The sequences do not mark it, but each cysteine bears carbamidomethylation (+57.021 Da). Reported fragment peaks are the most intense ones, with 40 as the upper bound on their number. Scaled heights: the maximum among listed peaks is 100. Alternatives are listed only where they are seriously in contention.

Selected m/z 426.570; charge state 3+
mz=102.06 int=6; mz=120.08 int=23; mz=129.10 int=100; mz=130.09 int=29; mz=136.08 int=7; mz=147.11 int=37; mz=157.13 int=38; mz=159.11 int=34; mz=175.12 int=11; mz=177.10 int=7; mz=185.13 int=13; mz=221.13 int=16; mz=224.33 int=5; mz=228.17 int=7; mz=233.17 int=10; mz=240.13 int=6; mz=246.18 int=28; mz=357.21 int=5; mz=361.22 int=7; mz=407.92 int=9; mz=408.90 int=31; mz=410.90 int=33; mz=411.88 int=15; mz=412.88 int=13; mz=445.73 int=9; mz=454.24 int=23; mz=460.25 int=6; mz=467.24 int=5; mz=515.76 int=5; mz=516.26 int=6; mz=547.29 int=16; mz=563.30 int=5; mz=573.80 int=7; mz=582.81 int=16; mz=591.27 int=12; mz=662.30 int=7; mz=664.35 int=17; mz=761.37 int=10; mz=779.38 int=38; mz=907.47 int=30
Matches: {"LASVKDTSTEVK": "99%"}
Molecular formula: C54H96N14O21 | Backbone bonds with an ion: 8 of 11 | Measured neutral mass: 1276.688 Da
Marked peaks: 102.06 = imm(E), 129.10 = y1-H2O, 130.09 = y1-NH3, 147.11 = y1, 157.13 = a2, 185.13 = b2, 228.17 = y2-H2O, 246.18 = y2, 357.21 = y3-H2O, 445.73 = y8-NH3 2+, 454.24 = y8 2+, 547.29 = y10 2+, 563.30 = y5, 573.80 = y11-H2O 2+, 582.81 = y11 2+, 664.35 = y6, 761.37 = y7-H2O, 779.38 = y7, 907.47 = y8

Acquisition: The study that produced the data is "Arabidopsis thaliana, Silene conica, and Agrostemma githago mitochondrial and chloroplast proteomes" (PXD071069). The study asks how loss of mitochondrial tRNA and ribosomal protein genes has reshaped the mitochondrial translation machinery, by comparing proteomes of purified mitochondria, purified chloroplasts and total leaf tissue across flowering plants with different mitochondrial gene content. Two biological replicates were taken per species and sample type. This subset holds the Arabidopsis thaliana purified chloroplast replicates. Proteolysis was carried out with trypsin. Spectra from Q Exactive HF, fragmentation method HCD.